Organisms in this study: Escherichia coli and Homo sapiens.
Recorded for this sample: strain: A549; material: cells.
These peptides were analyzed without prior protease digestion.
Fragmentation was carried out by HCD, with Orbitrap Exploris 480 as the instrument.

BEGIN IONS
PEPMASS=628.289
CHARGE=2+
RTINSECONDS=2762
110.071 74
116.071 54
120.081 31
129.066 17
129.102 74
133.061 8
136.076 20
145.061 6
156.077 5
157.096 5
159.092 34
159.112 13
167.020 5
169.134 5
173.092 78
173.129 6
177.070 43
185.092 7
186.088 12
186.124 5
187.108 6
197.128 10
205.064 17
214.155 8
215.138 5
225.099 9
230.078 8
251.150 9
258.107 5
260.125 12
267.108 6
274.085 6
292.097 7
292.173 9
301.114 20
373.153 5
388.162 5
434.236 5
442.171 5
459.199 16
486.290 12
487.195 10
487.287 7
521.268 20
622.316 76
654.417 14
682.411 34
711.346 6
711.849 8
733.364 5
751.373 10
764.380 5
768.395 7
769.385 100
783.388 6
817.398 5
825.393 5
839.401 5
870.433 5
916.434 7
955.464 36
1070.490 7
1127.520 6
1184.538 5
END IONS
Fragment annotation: 120.081: imm. F | 129.066: b2 | 159.092: imm. W | 186.088: b3 | 230.078: int GGD | 260.125: y3-H2O | 301.114: b4 | 434.236: y4 | 459.199: a5 | 487.195: b5 | 521.268: y5 | 622.316: y6 | 751.373: y7-H2O | 769.385: y7 | 955.464: y8 | 1070.490: y9 | 1127.520: y10 | 1184.538: y11
Peptide: AGGDWFTSRTSA
Probability correct: 0.99
Chemical formula: C54H78N16O19 | Share of listed intensity explained: 40% | Bonds covered: 8 of 11 | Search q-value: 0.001 | From protein: Serine/threonine-protein phosphatase 2A 65 kDa regulatory subunit A alpha isoform (PPP2R1A, P30153) | Position in protein: 136-147 | Order taken from the database: R9-A12